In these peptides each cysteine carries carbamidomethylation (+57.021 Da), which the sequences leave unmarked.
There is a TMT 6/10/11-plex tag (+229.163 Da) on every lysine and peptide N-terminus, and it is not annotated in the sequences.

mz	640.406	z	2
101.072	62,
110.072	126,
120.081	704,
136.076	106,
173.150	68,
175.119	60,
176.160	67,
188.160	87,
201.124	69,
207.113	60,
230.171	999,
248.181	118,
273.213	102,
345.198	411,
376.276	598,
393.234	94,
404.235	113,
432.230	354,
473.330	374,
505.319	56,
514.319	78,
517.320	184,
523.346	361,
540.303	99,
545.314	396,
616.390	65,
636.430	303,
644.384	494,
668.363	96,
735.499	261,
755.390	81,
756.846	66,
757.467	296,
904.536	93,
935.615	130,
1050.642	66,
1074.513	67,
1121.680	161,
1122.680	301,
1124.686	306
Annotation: 376.276 is y1, 523.346 is y2, 636.430 is y3, 735.499 is y4, 935.615 is y6, 345.198 is b1, 432.230 is b2, 545.314 is b3, 644.384 is b4, 757.467 is b5, 904.536 is b6, 404.235 is a2, 517.320 is a3, 616.390 is a4, 201.124 is SI internal, 120.081 is imm(F), 230.171 is tag ion
Possible identities: {"DSIVLFK": 0.99}
Modifications: only the fixed ones; Theoretical neutral mass: 1278.7953 Da; Matched intensity: 68%; Bonds covered: 6 of 6; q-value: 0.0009; Protein's organism: Oreochromis niloticus; Precursor neutral mass: 1278.797 Da; Order not fixed by the main ion series: none

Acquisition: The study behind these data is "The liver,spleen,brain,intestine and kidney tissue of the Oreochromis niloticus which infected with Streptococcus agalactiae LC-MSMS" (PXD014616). Origin (species): Oreochromis niloticus niloticus. Peptides were generated by digestion with trypsin. The mass spectrometer used was Q Exactive, with HCD as the fragmentation method.